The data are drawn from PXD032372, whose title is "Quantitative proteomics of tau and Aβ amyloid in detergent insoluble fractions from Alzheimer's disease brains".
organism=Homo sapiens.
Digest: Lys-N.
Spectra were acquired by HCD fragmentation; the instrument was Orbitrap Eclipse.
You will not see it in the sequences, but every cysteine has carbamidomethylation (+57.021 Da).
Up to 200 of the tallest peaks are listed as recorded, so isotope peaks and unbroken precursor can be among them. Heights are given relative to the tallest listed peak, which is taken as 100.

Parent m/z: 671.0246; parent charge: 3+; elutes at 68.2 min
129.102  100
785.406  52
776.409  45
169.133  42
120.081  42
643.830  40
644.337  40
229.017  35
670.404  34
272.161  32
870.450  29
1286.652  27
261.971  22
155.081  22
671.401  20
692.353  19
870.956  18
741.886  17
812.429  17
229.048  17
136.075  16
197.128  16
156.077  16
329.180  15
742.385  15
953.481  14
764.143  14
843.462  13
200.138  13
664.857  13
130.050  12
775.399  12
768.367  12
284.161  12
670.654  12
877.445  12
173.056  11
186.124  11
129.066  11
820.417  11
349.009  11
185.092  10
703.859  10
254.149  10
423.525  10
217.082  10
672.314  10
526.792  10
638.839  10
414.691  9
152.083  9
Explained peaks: 254.149: y3-H2O, 272.161: y3, 284.161: internal PVS, 329.180: y4, 526.792: b9-H2O^2, 643.830: b11^2, 644.337: b11^2+i, 692.353: b12^2, 741.886: b13^2, 742.385: b13^2+i, 776.409: b14-H2O^2, 785.406: b14^2, 843.462: b7, 870.450: b16^2, 870.956: b16^2+i, 1286.652: b11
Proposed peptide: KRMLDAQVQTDPVSIGPVG
P(correct): 90%
Mods: none | Theoretical neutral mass: 2010.0568 Da | Mass error: -2.4 ppm | Matched intensity: 38% | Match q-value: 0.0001 | Protein match: Breast carcinoma-amplified sequence 1 (BCAS1, O75363) | Protein positions: 563-581 | Organism: Homo sapiens | Observed mass: 2010.052 Da